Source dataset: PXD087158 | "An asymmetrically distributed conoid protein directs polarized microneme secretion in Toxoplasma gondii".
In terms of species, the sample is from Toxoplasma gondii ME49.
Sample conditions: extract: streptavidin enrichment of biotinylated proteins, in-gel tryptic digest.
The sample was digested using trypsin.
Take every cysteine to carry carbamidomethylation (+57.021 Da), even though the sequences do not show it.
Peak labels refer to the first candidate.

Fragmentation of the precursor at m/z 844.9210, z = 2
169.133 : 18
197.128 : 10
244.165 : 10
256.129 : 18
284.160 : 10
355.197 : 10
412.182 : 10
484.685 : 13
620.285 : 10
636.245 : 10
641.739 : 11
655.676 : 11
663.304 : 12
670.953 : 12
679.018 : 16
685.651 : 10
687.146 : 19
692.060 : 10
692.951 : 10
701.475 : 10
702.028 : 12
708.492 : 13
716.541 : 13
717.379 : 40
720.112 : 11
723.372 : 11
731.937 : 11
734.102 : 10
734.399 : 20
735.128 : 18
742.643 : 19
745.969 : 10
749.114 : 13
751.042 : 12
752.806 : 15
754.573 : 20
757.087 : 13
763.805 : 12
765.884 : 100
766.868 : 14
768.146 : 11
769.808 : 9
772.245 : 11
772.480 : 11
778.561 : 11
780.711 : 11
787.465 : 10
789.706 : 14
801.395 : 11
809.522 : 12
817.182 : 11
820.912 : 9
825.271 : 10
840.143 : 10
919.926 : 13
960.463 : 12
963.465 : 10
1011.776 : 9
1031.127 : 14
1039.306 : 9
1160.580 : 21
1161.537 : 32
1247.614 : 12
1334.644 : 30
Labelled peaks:
  244.165 y(2)
  256.129 b(3)
  284.160 int PVS
  355.197 b(4)
  717.379 y(7)
  765.884 y(15)++
  960.463 y(9)
  1160.580 y(11)
  1247.614 y(12)
  1334.644 y(13)
First choice: SAPVSSSLNEPSSTTPK
Est. probability: 0.99
Mods: none | Molecular formula: C70H117N19O29 | Intensity explained: 28% | Bonds covered: 8 of 16 | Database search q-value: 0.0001 | Taxon: Toxoplasma gondii | Neutral mass: 1687.827 Da | Order not shown by the fragments: S1-A2, S7-L8, N9-E10, P11-T15, P16-K17